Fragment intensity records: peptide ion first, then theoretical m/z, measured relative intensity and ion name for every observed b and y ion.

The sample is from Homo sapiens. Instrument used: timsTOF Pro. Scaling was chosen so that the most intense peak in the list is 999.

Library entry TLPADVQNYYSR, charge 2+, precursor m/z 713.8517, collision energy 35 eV
[215.139, 999] (b2)
[425.214, 758] (y3)
[702.321, 740] (y5)
[725.383, 722] (b7)
[830.379, 651] (y6)
[929.448, 562] (y7)
[1044.474, 366] (y8)
[1115.512, 571] (y9)
[1212.564, 464] (y10)

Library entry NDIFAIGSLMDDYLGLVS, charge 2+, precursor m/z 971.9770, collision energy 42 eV
[343.161, 546] (b3)
[490.230, 446] (b4)
[561.267, 466] (b5)
[651.371, 426] (y6)
[674.351, 999] (b6)

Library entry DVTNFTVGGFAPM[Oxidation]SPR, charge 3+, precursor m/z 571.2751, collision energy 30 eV
[302.150, 999] (y5^2+)
[359.204, 496] (y3)
[430.193, 535] (b4)
[506.239, 438] (y4)
[577.262, 696] (b5)
[603.292, 509] (y5)
[674.329, 387] (y6)
[678.309, 187] (b6)
[777.378, 354] (b7)
[821.397, 516] (y7)
[878.419, 303] (y8)
[891.421, 348] (b9)
[935.440, 322] (y9)
[1034.509, 245] (y10)
[1038.489, 432] (b10)
[1135.556, 200] (y11)
[1282.625, 329] (y12)

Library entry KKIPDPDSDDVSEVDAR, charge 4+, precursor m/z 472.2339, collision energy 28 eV
[246.156, 516] (y2)
[257.197, 341] (b2)
[361.183, 650] (y3)
[370.281, 991] (b3)
[397.724, 666] (b7^2+)
[460.251, 642] (y4)
[467.334, 634] (b4)
[498.753, 745] (b9^2+)
[556.267, 301] (b10^2+)
[582.361, 999] (b5)
[589.294, 571] (y5)
[676.326, 975] (y6)
[713.838, 682] (b13^2+)
[794.441, 428] (b7)
[1111.527, 71] (b10)

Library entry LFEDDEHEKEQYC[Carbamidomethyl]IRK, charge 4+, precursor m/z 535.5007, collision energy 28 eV
[416.298, 452] (y3)
[434.229, 948] (y6^2+)
[562.798, 683] (y8^2+)
[576.329, 546] (y4)
[627.319, 589] (y9^2+)
[695.848, 999] (y10^2+)
[739.392, 393] (y5)
[760.370, 350] (y11^2+)
[817.883, 529] (y12^2+)
[867.451, 512] (y6)
[875.397, 632] (y13^2+)
[939.918, 922] (y14^2+)
[996.493, 418] (y7)
[1143.495, 290] (b9)
[1253.631, 230] (y9)

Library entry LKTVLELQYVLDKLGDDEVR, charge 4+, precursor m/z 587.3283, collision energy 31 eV
[274.187, 472] (y2)
[403.230, 515] (y3)
[442.302, 754] (b4)
[463.289, 355] (b8^2+)
[466.246, 729] (y8^2+)
[518.257, 711] (y4)
[523.759, 999] (y9^2+)
[555.386, 294] (b5)
[580.301, 717] (y10^2+)
[629.836, 478] (y11^2+)
[633.284, 392] (y5)
[684.429, 509] (b6)
[690.305, 662] (y6)
[711.367, 558] (y12^2+)
[772.458, 227] (b13^2+)
[775.396, 325] (y13^2+)
[797.513, 374] (b7)
[803.389, 435] (y7)
[831.938, 331] (y14^2+)
[857.511, 349] (b15^2+)
[896.460, 576] (y15^2+)
[925.572, 239] (b8)
[931.484, 386] (y8)
[1046.511, 380] (y9)
[1088.635, 380] (b9)
[1159.595, 147] (y10)

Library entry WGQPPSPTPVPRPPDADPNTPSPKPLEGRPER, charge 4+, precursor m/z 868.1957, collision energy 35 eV
[175.119, 102] (y1)
[372.167, 999] (b3)
[469.219, 806] (b4)
[837.950, 726] (y15^2+)
[1609.812, 409] (b15)